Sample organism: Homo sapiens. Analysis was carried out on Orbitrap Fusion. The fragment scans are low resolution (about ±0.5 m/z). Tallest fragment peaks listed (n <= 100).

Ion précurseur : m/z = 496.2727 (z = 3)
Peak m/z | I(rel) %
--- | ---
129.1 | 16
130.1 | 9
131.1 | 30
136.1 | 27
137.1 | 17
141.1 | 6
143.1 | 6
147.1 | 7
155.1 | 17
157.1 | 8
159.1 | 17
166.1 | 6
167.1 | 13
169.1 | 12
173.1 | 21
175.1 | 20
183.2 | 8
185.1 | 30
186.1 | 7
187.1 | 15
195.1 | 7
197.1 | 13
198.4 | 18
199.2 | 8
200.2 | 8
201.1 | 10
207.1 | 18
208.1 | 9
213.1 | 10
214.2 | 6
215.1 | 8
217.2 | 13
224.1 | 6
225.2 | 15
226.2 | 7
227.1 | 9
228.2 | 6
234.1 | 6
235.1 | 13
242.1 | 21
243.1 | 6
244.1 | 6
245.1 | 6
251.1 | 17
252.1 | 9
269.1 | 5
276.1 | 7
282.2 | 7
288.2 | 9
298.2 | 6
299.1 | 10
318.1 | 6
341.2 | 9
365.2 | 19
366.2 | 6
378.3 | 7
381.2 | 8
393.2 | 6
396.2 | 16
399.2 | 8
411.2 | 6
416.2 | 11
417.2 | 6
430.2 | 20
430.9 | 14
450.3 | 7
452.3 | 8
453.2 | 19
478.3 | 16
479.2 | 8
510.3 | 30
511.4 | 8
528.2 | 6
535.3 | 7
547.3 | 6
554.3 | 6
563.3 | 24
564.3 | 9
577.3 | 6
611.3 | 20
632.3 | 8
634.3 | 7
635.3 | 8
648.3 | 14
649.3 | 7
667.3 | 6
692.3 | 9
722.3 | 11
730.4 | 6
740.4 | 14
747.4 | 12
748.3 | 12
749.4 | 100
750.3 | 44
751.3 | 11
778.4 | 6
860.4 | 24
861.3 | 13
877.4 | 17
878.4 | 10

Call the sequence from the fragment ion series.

The precursor sits at m/z 496.2727 with charge 3+, so the neutral mass is 1485.796 Da.

y series read C-terminus first; origin at water plus a proton (19.018):
y ion 185.1: +166.1 = an unread stretch
y ion 242.1: +57.0 = G
y ion 299.1: +57.0 = G
y ion 396.2: +97.1 = P
y ion 453.2: +57.0 = G
y ion 510.3: +57.1 = G
y ion 611.3: +101.0 = T
y ion 740.4: +129.1 = E
MH+ minus the last y ion: 746.4 = an unread stretch

b series, N-terminal residue first, counted from a proton (1.007):
b2 251.1: +250.1 = a mass that would fit H + L/I, or S + Y
b3 365.2: +114.1 = N
b4 478.3: +113.1 = L/I
b6 648.3: +170.0 = a mass that would fit A + V, or G + L/I
b7 747.4: +99.1 = V

So far the sequence reads {250.1}NL{170.0}VETGGPGG{166.1}, with masses in place of the unread parts. Mass does not tell L from I, so L stands for either.

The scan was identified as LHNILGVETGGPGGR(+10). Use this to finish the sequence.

LH accounts for the 250.1 gap (calc. 250.143).
LG accounts for the 170.0 gap (calc. 170.106).
R(+10) accounts for the 166.1 gap (calc. 166.109).
Its calculated mass is 1485.793 Da, and the precursor gives 1485.796.

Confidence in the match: confident
Fragment matches:
167.1  y1-H2O+
185.1  y1+
224.1  y2-H2O+
227.1  y5++
242.1  y2+
251.1  b2+
299.1  y3+
365.2  b3+
366.2  b3+ M+1
396.2  y4+
453.2  y5+
478.3  b4+
510.3  y6+
511.4  y6+ M+1
563.3  a5+
611.3  y7+
648.3  b6+
649.3  b6+ M+1
740.4  y8+
747.4  b7+